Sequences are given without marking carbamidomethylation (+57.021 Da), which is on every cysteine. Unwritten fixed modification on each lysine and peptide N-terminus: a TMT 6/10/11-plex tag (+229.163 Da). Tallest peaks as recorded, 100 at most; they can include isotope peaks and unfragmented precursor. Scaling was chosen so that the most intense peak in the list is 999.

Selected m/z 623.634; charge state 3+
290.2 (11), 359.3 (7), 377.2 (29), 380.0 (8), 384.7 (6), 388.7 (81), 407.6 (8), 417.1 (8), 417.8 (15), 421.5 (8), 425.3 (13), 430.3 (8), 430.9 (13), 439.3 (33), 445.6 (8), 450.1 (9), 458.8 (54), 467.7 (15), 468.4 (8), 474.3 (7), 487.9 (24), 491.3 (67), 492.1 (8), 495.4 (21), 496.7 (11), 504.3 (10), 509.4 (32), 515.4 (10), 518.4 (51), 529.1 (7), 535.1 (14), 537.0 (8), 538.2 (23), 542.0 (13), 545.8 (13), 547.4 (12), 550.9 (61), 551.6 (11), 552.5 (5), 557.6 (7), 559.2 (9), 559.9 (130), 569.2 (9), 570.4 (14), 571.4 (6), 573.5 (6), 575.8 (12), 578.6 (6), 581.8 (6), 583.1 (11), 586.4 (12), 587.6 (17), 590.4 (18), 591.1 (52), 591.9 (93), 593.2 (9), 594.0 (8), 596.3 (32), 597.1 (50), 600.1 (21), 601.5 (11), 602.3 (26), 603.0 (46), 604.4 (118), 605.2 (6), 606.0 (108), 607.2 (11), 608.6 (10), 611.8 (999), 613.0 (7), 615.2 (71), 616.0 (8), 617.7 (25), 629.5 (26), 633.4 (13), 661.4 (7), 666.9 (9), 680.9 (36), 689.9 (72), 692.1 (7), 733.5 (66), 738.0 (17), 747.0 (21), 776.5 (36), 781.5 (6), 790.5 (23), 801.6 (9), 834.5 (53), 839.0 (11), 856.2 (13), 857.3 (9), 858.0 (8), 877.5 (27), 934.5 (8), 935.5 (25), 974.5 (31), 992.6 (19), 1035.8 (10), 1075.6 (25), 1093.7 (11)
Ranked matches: {"EVGNM[+15.9949]TGTTEINSDR": "almost certain"}
Mods: oxidation on M5
Formula: C71[13C]4H126N21[15N]O31S
Matched intensity: 58%
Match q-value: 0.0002
Taxon: Homo sapiens
Observed mass: 1867.880 Da
Fragment annotation: 377.2 [y3], 388.7 [b5^2], 491.3 [y4], 492.1 [y4 isotope], 509.4 [b8-H2O^2], 518.4 [b8^2], 559.9 [b9-H2O^2], 604.4 [y5], 611.8 [y11-H2O^2], 629.5 [b4], 680.9 [b11-H2O^2], 689.9 [b11^2], 733.5 [y6], 776.5 [b5], 790.5 [b13^2], 834.5 [y7], 877.5 [b6], 935.5 [y8], 974.5 [y9-H2O], 1075.6 [y10-H2O]

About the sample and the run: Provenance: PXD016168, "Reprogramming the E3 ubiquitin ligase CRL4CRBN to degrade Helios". The sample derives from Homo sapiens. Conditions of this sample: run type: fraction series; strain: Jurkat; material: cells; health: T-cell acute lymphoblastic leukemia cell line; time: 4 hours; tmt channels: vehicle (DMSO) x3, ALV1 1 µM, ALV2 1 µM; fraction: 18. Protease: trypsin. The instrument was Orbitrap Fusion Lumos, and the fragmentation method was CID. Low-resolution MS/MS; allow 0.5 m/z on fragment masses.